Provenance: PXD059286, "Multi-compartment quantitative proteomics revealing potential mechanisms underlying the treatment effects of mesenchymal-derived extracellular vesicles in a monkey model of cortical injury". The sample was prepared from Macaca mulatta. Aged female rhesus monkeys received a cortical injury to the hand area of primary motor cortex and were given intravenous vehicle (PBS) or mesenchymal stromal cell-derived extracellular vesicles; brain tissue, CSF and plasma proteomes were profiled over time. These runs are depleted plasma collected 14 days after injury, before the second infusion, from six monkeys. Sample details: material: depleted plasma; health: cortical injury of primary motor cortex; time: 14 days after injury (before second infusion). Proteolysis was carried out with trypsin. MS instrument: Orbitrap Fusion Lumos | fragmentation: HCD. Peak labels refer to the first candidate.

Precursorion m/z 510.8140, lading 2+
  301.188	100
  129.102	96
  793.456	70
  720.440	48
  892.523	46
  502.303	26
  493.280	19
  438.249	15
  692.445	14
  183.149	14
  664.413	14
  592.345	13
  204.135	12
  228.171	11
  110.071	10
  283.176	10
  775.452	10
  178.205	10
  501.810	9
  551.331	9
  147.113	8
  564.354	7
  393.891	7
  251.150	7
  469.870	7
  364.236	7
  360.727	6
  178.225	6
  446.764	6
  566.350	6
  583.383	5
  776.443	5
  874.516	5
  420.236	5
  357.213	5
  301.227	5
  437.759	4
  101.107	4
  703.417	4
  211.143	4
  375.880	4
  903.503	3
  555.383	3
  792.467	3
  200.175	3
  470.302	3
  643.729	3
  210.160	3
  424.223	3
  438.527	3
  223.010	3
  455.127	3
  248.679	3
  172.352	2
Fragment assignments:
147.11 → y1 +K
204.14 → y2 +G
301.19 → y3 +P
438.25 → y4 +H
551.33 → y5 +L
664.41 → y6 +I
793.46 → y7 +E
892.52 → y8 +V
446.76 → y8++
228.17 → b2 +KV
357.21 → b3 +E
470.30 → b4 +I
583.38 → b5 +L
720.44 → b6 +H
360.73 → b6++
874.52 → b8 +PG
437.76 → b8++
129.10 → y1-H2O
283.18 → y3-H2O
420.24 → y4-H2O
775.45 → y7-H2O
210.16 → b2-H2O
211.14 → b2-NH3
566.35 → b5-NH3
703.42 → b6-NH3
101.11 → a1
200.18 → a2
555.38 → a5
692.45 → a6
501.81 → precursor-H2O++
502.30 → precursor-NH3++
251.15 → internal LH
364.24 → internal ILH
493.28 → internal EILH
110.07 → imm H
Proposed sequence: KVEILHPGK - confident
Modifications: none
Formula: C47H81N13O12
Monoisotopic mass: 1019.6128 Da
Precursor mass error: +0.7 ppm
Explained intensity: 86%
Bonds covered: 8 of 8